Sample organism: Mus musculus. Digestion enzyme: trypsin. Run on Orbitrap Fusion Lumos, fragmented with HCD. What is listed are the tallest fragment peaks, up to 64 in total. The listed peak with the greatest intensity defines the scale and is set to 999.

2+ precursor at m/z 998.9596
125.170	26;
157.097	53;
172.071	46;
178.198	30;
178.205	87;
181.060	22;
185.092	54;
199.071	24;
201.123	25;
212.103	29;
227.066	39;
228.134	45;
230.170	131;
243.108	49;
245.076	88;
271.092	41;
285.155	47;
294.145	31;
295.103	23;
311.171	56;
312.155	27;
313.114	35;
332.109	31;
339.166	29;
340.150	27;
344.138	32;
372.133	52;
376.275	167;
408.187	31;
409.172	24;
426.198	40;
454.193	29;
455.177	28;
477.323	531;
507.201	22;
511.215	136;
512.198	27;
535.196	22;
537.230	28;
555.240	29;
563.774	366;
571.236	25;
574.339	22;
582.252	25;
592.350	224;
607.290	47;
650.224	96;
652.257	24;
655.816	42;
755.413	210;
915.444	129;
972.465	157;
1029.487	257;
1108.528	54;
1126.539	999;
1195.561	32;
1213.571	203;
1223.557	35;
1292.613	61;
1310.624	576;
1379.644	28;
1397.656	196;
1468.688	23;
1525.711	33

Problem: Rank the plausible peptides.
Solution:
1) EDLNGASPSPGGC(cam)YDTK(tmt) 99%

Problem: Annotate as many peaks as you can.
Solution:
ion	m/z
y1	376.275
y2	477.323
y3	592.350
y4	755.413
y5	915.444
y6	972.465
y7	1029.487
y8	1126.539
y8(2+)	563.774
y9	1213.571
y9(2+)	607.290
y10	1310.624
y10(2+)	655.816
y11	1397.656
y12	1468.688
y13	1525.711
b2	245.076
y3-H2O	574.339
y8-H2O	1108.528
y9-H2O	1195.561
y10-H2O	1292.613
y11-H2O	1379.644
b2-H2O	227.066
b3-H2O	340.150
b4-H2O	454.193
b4-NH3	455.177
b5-H2O	511.215
b5-NH3	512.198
b6-H2O	582.252
internal SP-CO	157.097
internal NG	172.071
internal SP	185.092
internal PGG	212.103
internal LN	228.134
internal NGA	243.108
internal LNG	285.155
internal PSPG	339.166
internal PGGC(cam)	372.133
internal PGGC(cam)Y	535.196
internal PGGC(cam)YD	650.224
intact tag	230.170

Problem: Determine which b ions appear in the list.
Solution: b2.

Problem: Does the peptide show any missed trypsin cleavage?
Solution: None.

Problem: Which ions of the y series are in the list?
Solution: y1, y2, y3, y4, y5, y6, y7, y8, y9, y10, y11, y12 and y13.